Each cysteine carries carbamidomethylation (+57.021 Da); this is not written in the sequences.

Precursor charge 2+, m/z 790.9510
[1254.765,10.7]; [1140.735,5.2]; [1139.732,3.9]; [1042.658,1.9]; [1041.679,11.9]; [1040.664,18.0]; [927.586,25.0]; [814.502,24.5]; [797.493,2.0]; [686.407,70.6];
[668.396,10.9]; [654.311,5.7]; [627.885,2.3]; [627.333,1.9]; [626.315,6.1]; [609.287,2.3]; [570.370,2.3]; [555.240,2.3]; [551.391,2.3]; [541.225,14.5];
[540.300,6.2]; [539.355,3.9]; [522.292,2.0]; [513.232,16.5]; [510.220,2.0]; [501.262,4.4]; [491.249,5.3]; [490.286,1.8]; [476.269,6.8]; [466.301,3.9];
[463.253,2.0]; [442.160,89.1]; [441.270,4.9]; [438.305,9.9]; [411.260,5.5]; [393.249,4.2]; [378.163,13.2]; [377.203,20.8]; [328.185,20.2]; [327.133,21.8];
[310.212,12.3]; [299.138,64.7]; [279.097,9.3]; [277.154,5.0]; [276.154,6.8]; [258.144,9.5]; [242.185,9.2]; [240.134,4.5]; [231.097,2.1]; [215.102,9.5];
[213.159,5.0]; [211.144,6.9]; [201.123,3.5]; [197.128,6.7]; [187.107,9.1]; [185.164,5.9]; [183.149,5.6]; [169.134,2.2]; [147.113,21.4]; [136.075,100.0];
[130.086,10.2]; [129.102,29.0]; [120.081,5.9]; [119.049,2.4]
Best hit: unknown

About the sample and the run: Sample details: organism: human gut metagenome; material: feces; clinical group: idiopathic REM sleep behaviour disorder. The protease here was trypsin. Instrument used: Q Exactive HF.